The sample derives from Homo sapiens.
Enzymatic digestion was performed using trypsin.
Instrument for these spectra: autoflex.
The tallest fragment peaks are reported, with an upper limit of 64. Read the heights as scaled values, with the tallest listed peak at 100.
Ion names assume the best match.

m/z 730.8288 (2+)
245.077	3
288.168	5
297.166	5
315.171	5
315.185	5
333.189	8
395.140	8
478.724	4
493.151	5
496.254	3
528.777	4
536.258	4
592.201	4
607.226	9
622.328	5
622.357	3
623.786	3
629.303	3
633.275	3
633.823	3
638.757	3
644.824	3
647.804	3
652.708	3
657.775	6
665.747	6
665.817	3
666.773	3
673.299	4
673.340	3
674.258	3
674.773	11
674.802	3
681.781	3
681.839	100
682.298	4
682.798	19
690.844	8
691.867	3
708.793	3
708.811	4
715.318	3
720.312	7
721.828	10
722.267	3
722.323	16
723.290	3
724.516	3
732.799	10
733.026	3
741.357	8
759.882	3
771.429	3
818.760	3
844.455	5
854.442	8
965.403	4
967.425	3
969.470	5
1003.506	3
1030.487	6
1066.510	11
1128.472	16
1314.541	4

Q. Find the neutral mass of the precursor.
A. First m/z − 1.00728, then × 2: 1459.643 Da.

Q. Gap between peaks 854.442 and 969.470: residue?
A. Between the peaks lies a gap of 115.028, matching aspartate (D), for which the residue mass is 115.027.

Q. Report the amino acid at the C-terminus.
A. Lysine, K.

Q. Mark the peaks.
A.
y2: 333.189
y3: 496.254
y6: 741.357
y7: 854.442
y8: 969.470
y9: 1066.510
b3: 395.140
b5: 607.226
b6: 720.312
b9: 965.403
b10: 1128.472
b11: 1314.541
b11++: 657.775
y4-NH3: 536.258
b3-H3PO4: 297.166
b6-H3PO4: 622.328
b10-H3PO4: 1030.487
p-H3PO4++: 681.839
p-H2O++: 721.828
p-NH3++: 722.323

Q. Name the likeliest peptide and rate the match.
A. RAS[+79.9663]PDLSTGYWK
Estimated probability: 99%